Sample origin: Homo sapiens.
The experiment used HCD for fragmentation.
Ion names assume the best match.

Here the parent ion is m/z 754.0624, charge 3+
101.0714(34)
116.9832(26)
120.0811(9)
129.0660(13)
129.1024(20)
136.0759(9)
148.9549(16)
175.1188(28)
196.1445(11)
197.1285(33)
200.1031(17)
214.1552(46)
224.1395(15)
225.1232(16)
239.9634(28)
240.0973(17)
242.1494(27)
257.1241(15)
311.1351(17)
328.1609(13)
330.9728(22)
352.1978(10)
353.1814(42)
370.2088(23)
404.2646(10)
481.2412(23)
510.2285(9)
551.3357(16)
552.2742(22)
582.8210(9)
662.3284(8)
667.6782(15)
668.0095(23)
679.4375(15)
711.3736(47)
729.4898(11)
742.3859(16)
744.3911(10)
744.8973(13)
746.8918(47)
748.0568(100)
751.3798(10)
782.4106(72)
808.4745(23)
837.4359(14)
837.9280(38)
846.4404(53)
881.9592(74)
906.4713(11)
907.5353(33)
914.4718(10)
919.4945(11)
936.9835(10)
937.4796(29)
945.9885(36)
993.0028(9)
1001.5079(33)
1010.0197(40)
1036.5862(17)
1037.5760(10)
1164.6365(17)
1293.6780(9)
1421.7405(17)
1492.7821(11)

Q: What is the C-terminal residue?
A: Residue: arginine (R).

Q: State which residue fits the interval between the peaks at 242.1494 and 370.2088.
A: The gap comes to 128.0594. The residue that fits is glutamine (Q), residue mass 128.0586.

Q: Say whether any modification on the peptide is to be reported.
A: No, there is none to report.

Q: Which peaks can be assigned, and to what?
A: 175.12 (y(1)); 404.26 (y(3)); 551.34 (y(4)); 808.47 (y(6)); 907.54 (y(7)); 1036.59 (y(8)); 1164.64 (y(9)); 582.82 (y(9) 2+); 1293.68 (y(10)); 1421.74 (y(12)); 711.37 (y(12) 2+); 1492.78 (y(13)); 746.89 (y(13) 2+); 782.41 (y(14) 2+); 846.44 (y(15) 2+); 881.96 (y(16) 2+); 945.99 (y(17) 2+); 1010.02 (y(18) 2+); 242.15 (b(2)); 370.21 (b(3)); 837.44 (y(15)-H2O 2+); 837.93 (y(15)-NH3 2+); 936.98 (y(17)-H2O 2+); 937.48 (y(17)-NH3 2+); 1001.51 (y(18)-NH3 2+); 224.14 (b(2)-H2O); 225.12 (b(2)-NH3); 352.20 (b(3)-H2O); 353.18 (b(3)-NH3); 481.24 (b(4)-NH3); 552.27 (b(5)-NH3); 751.38 (b(7)-NH3); 101.07 (a(1)); 214.16 (a(2)); 748.06 (precursor-H2O 3+); 129.07 (internal-AG); 200.10 (internal-QA); 257.12 (internal-QQ); 328.16 (internal-QQA); 120.08 (imm F)

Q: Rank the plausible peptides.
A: QLQQAQAAGAEQEVEKFTKR (0.99)